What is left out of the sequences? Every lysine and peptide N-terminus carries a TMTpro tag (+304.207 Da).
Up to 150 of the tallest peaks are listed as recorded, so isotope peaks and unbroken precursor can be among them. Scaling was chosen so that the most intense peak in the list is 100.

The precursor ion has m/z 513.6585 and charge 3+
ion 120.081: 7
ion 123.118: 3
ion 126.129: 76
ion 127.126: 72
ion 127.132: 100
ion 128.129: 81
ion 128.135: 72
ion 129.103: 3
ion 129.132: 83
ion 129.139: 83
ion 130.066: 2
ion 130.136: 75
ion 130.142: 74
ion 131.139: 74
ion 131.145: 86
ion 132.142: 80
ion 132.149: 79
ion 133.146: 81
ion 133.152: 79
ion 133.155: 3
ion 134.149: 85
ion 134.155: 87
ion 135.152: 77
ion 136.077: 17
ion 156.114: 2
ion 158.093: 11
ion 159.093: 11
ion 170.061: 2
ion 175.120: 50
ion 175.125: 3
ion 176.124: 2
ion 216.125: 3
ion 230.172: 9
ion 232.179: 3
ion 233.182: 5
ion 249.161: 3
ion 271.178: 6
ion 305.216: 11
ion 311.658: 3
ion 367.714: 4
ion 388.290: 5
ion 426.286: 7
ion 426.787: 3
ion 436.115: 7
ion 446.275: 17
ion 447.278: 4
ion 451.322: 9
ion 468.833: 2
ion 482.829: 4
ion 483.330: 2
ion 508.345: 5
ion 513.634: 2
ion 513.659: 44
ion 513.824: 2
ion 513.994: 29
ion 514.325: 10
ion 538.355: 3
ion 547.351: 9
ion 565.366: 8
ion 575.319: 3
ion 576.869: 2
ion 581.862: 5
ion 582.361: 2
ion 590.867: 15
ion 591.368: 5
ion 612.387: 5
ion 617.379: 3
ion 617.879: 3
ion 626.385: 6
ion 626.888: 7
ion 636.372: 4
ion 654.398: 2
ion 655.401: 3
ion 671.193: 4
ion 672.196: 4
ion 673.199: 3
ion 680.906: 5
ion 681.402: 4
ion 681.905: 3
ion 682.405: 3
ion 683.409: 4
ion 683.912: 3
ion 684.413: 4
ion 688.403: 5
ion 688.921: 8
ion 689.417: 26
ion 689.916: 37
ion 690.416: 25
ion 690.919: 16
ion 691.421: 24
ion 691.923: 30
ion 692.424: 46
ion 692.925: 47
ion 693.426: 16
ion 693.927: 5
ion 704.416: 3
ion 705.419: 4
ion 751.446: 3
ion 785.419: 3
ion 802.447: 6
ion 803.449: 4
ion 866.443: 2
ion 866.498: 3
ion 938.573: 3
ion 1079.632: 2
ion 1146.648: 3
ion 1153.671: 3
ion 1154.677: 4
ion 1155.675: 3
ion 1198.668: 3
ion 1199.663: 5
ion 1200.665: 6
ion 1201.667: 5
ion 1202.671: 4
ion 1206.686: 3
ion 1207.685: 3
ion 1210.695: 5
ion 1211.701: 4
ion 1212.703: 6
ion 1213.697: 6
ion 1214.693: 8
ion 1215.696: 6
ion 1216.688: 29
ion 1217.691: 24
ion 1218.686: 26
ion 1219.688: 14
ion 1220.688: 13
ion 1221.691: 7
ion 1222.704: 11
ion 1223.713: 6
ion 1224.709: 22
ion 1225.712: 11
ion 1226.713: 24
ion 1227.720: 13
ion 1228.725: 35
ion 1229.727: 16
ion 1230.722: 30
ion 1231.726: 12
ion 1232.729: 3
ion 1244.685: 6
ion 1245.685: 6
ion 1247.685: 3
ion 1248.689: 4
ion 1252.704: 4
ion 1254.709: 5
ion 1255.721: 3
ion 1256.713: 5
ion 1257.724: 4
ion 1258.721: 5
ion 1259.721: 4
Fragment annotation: 175.120 (y1), 446.275 (y4), 575.319 (y5), 688.403 (y6), 802.447 (y7), 426.286 (b2(2+)), 482.829 (b3(2+)), 547.351 (b4(2+)), 590.867 (b5(2+)), 626.385 (b6(2+)), 158.093 (y1-17), 271.178 (y2-17), 785.419 (y7-17), 581.862 (b5-18(2+)), 617.379 (b6-18(2+)), 513.659 (p(3+)), 305.216 (whole tag), 126.129 (tag reporter), 127.126 (tag reporter), 127.132 (tag reporter), 128.129 (tag reporter), 128.135 (tag reporter), 129.132 (tag reporter), 129.139 (tag reporter), 130.136 (tag reporter), 130.142 (tag reporter), 131.139 (tag reporter), 131.145 (tag reporter), 132.142 (tag reporter), 132.149 (tag reporter), 133.146 (tag reporter), 133.152 (tag reporter), 133.155 (tag reporter), 134.149 (tag reporter), 134.155 (tag reporter), 135.152 (tag reporter), 176.124 (y1+i), 426.787 (b2(2+)+i), 447.278 (y4+i), 483.330 (b3(2+)+i), 513.994 (p(3+)+i), 514.325 (p(3+)+2i), 582.361 (b5-18(2+)+i), 591.368 (b5(2+)+i), 617.879 (b6-18(2+)+i), 626.888 (b6(2+)+i), 803.449 (y7+i)
Proposed peptide: KNLESALR
ID confidence: firm
Modifications: only the fixed ones
Formula: C55[13C]14H121N15[15N]4O19
Mass error: +6.5 ppm
Matched intensity: 66%
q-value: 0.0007
Protein: Cytoplasmic dynein 1 heavy chain 1 (Dync1h1, Q9JHU4)
Position in protein: 3619-3626
Taxon: Mus musculus
Residues whose order the peaks leave open: none

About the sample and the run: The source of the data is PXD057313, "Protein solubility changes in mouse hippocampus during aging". The material is from Mus musculus. Sample conditions: run type: fraction series; material: hippocampus; fraction: 8. The digest was prepared with trypsin. How were the spectra acquired? On Orbitrap Exploris 480, using HCD.